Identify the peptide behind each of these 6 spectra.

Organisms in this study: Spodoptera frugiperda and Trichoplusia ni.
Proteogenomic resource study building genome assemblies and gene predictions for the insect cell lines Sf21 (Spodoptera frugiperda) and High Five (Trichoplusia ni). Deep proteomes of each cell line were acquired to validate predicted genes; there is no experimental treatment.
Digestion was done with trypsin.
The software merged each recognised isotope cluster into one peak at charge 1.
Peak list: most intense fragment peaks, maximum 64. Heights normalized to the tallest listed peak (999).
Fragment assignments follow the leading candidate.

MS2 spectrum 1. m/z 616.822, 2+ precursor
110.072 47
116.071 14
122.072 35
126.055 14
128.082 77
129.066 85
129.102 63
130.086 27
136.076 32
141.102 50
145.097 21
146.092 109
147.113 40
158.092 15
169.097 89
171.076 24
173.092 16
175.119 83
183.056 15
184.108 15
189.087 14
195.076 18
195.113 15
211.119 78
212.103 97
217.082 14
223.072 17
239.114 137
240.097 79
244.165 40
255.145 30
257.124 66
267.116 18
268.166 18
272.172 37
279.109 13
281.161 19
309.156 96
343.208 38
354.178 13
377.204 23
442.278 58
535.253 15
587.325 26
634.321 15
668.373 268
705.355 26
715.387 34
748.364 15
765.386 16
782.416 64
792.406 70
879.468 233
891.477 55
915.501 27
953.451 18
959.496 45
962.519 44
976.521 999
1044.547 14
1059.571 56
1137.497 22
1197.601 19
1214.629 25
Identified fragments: 175.119: y1 | 272.172: y2 | 343.208: y3 | 442.278: y4 | 668.373: y6 | 782.416: y7 | 879.468: y8 | 976.521: y9 | 257.124: b2 | 354.178: b3 | 158.092: y1-NH3 | 255.145: y2-NH3 | 765.386: y7-NH3 | 959.496: y9-NH3 | 239.114: b2-H2O | 240.097: b2-NH3 | 141.102: internal-AP-CO | 169.097: internal-AP | 184.108: internal-PN-CO | 195.113: internal-PP | 212.103: internal-PN | 268.166: internal-VAP | 309.156: internal-PPN | 535.253: internal-PPNPE | 634.321: internal-PPNPEV
Likeliest peptide: QQPPNPEVAPR
Reliability: 99%
Other possibilities: none
PTMs: none
Calculated monoisotopic mass: 1231.6309 Da
Share of listed intensity explained: 66%
Backbone bonds with an ion: 8 of 10
Measured neutral mass: 1231.629 Da

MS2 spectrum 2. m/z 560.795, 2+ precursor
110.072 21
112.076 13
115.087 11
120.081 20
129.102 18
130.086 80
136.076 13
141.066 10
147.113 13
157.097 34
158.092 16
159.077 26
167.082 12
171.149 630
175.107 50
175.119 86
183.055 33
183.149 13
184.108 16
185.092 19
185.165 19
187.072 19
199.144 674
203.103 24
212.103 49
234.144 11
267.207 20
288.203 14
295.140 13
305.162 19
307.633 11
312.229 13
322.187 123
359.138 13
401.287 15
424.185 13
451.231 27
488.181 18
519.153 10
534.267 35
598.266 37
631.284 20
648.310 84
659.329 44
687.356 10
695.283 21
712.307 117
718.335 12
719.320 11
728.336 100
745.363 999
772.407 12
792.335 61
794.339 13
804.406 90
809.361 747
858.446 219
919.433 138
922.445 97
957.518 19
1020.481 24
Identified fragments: 175.119: y1 | 322.187: y2 | 451.231: y3 | 598.266: y4 | 712.307: y5 | 809.361: y6 | 922.445: y7 | 199.144: b2 | 312.229: b3 | 158.092: y1-NH3 | 305.162: y2-NH3 | 534.267: y4-CH4SO | 648.310: y5-CH4SO | 695.283: y5-NH3 | 745.363: y6-CH4SO | 792.335: y6-NH3 | 858.446: y7-CH4SO | 957.518: y8-CH4SO | 171.149: a2 | 184.108: internal-PN-CO | 212.103: internal-PN | 359.138: internal-PNM[Oxidation] | 488.181: internal-PNM[Oxidation]E | 120.081: immonium F
Likeliest peptide: VVIPNM[Oxidation]EFR
Reliability: 99%
Other possibilities: none
PTMs: oxidation on M6
Calculated monoisotopic mass: 1119.5747 Da
Share of listed intensity explained: 80%
Backbone bonds with an ion: 7 of 8
Measured neutral mass: 1119.575 Da

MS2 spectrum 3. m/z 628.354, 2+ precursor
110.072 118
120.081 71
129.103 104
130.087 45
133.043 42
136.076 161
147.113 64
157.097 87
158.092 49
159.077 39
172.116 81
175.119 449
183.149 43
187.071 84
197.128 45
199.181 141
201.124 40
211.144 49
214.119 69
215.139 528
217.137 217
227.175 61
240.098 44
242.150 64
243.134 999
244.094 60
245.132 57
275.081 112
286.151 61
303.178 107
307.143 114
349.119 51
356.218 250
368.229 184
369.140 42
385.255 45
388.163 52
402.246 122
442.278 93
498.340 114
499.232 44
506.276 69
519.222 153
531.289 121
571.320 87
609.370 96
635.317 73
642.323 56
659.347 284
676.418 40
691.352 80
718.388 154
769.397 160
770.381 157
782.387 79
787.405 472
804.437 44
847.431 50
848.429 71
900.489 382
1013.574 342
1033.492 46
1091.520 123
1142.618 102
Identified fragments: 175.119: y1 | 303.178: y2 | 402.246: y3 | 531.289: y4 | 659.347: y5 | 787.405: y6 | 900.489: y7 | 1013.574: y8 | 1142.618: y9 | 243.134: b2 | 356.218: b3 | 158.092: y1-NH3 | 286.151: y2-NH3 | 642.323: y5-NH3 | 769.397: y6-H2O | 770.381: y6-NH3 | 215.139: a2 | 199.181: internal-LL-CO | 227.175: internal-LL | 242.150: internal-LQ
Likeliest peptide: IELLQQEVQR
Reliability: 99%
Other possibilities: none
PTMs: none
Calculated monoisotopic mass: 1254.6932 Da
Share of listed intensity explained: 58%
Backbone bonds with an ion: 9 of 9
Measured neutral mass: 1254.693 Da

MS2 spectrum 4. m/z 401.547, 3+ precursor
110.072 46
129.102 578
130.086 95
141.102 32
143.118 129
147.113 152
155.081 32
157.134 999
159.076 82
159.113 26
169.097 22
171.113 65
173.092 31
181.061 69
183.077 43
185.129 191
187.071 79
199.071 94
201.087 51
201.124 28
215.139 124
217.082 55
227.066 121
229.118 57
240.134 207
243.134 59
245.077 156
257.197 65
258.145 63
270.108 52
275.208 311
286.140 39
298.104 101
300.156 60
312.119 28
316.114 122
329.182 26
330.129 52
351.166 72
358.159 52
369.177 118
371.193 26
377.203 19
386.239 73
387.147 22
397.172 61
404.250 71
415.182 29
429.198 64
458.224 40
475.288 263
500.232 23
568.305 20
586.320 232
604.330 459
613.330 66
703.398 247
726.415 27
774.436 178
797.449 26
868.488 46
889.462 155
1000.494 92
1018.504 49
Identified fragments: 147.113: y1 | 275.208: y2 | 404.250: y3 | 475.288: y4 | 604.330: y5 | 703.398: y6 | 774.436: y7 | 889.462: y8 | 1018.504: y9 | 185.129: b2 | 429.198: b4 | 500.232: b5 | 129.102: y1-H2O | 130.086: y1-NH3 | 257.197: y2-H2O | 386.239: y3-H2O | 586.320: y5-H2O | 1000.494: y9-H2O | 157.134: a2 | 143.118: internal-AV-CO | 159.076: internal-DA-CO | 171.113: internal-AV | 173.092: internal-EA-CO | 183.077: internal-EA-H2O | 187.071: internal-DA | 201.087: internal-EA | 201.124: internal-VE-CO | 215.139: internal-LE-CO | 217.082: internal-ED-CO | 227.066: internal-ED-H2O | 229.118: internal-VE | 240.134: internal-EK-H2O | 243.134: internal-LE | 245.077: internal-ED | 258.145: internal-EK | 286.140: internal-DAV | 298.104: internal-EDA-H2O | 300.156: internal-AVE | 312.119: internal-EAE-H2O | 316.114: internal-EDA | 329.182: internal-AEK | 330.129: internal-EAE | 358.159: internal-LED | 371.193: internal-AVEA | 415.182: internal-EDAV | 458.224: internal-EAEK
Likeliest peptide: ALEDAVEAEKK
Reliability: 99%
Other possibilities: none
PTMs: none
Calculated monoisotopic mass: 1201.6190 Da
Share of listed intensity explained: 88%
Backbone bonds with an ion: 9 of 10
Measured neutral mass: 1201.619 Da

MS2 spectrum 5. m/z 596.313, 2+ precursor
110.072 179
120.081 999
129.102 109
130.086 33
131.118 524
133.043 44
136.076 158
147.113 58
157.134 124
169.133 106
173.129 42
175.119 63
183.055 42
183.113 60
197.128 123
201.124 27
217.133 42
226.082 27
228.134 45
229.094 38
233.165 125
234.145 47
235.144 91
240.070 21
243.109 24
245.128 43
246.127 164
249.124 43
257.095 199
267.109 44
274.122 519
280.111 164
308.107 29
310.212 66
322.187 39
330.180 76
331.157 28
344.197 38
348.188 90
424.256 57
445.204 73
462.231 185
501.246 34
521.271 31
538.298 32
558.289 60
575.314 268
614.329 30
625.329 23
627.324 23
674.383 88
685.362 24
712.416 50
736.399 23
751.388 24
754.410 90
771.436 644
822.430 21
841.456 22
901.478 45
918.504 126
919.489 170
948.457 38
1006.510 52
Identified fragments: 147.113: y1 | 234.145: y2 | 348.188: y3 | 462.231: y4 | 575.314: y5 | 674.383: y6 | 771.436: y7 | 918.504: y8 | 274.122: b2 | 129.102: y1-H2O | 130.086: y1-NH3 | 330.180: y3-H2O | 445.204: y4-NH3 | 558.289: y5-NH3 | 754.410: y7-NH3 | 901.478: y8-NH3 | 246.127: a2 | 169.133: internal-PV-CO | 197.128: internal-PV | 217.133: internal-FP-CO | 228.134: internal-LN | 229.094: internal-NN | 245.128: internal-FP | 280.111: internal-C[Carbamidomethyl]F-CO | 308.107: internal-C[Carbamidomethyl]F | 310.212: internal-PVL | 344.197: internal-FPV | 424.256: internal-PVLN | 538.298: internal-PVLNN | 625.329: internal-PVLNNS | 120.081: immonium F | 133.043: immonium C(cam)
Likeliest peptide: LC[Carbamidomethyl]FPVLNNSK
Reliability: 99%
Other possibilities: none
PTMs: carbamidomethylation on C2
Calculated monoisotopic mass: 1190.6118 Da
Share of listed intensity explained: 65%
Backbone bonds with an ion: 8 of 9
Measured neutral mass: 1190.611 Da

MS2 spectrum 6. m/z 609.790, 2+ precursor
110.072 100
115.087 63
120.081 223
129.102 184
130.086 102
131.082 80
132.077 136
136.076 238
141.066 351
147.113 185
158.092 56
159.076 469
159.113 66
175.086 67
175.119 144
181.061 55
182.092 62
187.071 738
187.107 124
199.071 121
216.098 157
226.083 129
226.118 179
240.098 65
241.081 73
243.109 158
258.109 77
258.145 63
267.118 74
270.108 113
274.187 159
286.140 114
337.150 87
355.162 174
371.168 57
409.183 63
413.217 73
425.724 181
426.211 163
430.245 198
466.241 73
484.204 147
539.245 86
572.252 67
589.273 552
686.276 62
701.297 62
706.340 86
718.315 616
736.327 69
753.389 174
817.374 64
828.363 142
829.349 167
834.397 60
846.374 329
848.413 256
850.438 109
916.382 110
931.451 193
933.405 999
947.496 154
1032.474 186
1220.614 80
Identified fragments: 147.113: y1 | 848.413: y8 | 243.109: b2 | 371.168: b3 | 129.102: y1-H2O | 130.086: y1-NH3 | 226.083: b2-NH3 | 120.081: immonium F
Likeliest peptide: NQQPGAEEAFK
Reliability: 90%
Other possibilities: none
PTMs: none
Calculated monoisotopic mass: 1217.5677 Da
Share of listed intensity explained: 12%
Backbone bonds with an ion: 3 of 10
Measured neutral mass: 1217.565 Da